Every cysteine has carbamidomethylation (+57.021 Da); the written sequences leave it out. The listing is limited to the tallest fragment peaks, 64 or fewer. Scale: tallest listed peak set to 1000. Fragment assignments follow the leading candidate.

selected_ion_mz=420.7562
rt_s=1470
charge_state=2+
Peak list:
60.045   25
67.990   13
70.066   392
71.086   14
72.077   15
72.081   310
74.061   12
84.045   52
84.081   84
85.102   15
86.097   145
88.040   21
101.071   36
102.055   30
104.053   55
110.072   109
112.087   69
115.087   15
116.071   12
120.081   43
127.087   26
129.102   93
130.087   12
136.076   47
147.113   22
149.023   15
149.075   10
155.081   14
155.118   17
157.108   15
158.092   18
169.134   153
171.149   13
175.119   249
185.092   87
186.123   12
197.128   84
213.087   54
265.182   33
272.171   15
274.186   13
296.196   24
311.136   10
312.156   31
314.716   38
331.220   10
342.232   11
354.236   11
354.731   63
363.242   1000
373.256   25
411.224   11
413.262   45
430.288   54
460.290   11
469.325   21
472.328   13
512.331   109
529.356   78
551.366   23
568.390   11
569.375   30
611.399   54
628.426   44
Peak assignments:
mz,ion
70.066,Imm-P
72.081,Imm-V
88.040,a1
112.087,Imm-R-NH3
157.108,y1-H2O
158.092,y1-NH3
169.134,int. PV-CO
175.119,y1
185.092,a2
197.128,int. PV
213.087,b2
265.182,y4++
296.196,int. PVV
312.156,b3
314.716,y5++
331.220,y2
354.731,y6-NH3++
363.242,y6++
411.224,b4
413.262,y3-NH3
430.288,y3
512.331,y4-NH3
529.356,y4
551.366,int. PVVVR
611.399,y5-NH3
628.426,y5
Peptide: DPVVVRR - high
Chemical formula: C36H65N13O10 | Calculated monoisotopic mass: 839.4977 Da | Precursor mass error: +0.1 ppm

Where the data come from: enzyme=trypsin. Acquired on Q Exactive with HCD.